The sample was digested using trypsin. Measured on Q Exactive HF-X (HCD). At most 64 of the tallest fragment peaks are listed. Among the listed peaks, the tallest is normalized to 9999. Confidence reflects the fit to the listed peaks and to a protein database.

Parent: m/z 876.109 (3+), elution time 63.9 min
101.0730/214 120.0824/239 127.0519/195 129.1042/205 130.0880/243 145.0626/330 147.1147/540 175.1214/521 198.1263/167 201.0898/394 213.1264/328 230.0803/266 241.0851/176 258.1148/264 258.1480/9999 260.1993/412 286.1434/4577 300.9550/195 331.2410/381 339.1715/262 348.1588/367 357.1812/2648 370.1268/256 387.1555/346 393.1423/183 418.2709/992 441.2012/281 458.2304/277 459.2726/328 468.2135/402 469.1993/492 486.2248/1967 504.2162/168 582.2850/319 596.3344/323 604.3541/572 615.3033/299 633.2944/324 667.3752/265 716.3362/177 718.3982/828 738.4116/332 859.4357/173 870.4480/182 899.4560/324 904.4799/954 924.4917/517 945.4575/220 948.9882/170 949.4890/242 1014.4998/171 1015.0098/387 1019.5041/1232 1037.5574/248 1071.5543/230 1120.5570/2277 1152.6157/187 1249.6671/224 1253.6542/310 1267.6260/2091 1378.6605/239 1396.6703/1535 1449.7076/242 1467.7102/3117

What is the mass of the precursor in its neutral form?
It comes to 2625.305 Da, via (m/z − 1.00728) × 3.

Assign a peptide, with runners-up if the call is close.
QEEVIMVGDQMLTDIWAAHGAGVR, probability 0.99

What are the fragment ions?
* 101.0730 = a1
* 175.1214 = y1
* 241.0851 = b2-NH3
* 258.1148 = b2
* 370.1268 = b3-NH3
* 387.1555 = b3
* 458.2304 = a4
* 459.2726 = y5
* 468.2135 = b4-H2O
* 469.1993 = b4-NH3
* 486.2248 = b4
* 582.2850 = b5-NH3
* 596.3344 = y6
* 667.3752 = y7
* 738.4116 = y8
* 899.4560 = y17²⁺
* 924.4917 = y9
* 948.9882 = y18²⁺
* 949.4890 = y18²⁺ iso1
* 1014.4998 = y19²⁺
* 1015.0098 = y19²⁺ iso1
* 1152.6157 = y11
* 1253.6542 = y12

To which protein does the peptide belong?
YqeG family HAD IIIA-type phosphatase (KII88_01690, A0AB35FXB5, Leuconostoc gelidum), residues 110 to 133; the same sequence is also encoded elsewhere (other genes: 1).

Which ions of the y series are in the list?
y1, y5, y6, y7, y8, y9, y11, y12, y17, y18 and y19.

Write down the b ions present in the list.
b2, b3 and b4.

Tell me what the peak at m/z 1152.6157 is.
At m/z 1152.6157: y11, corresponding to the last 11 residues (DIWAAHGAGVR), charge 1+.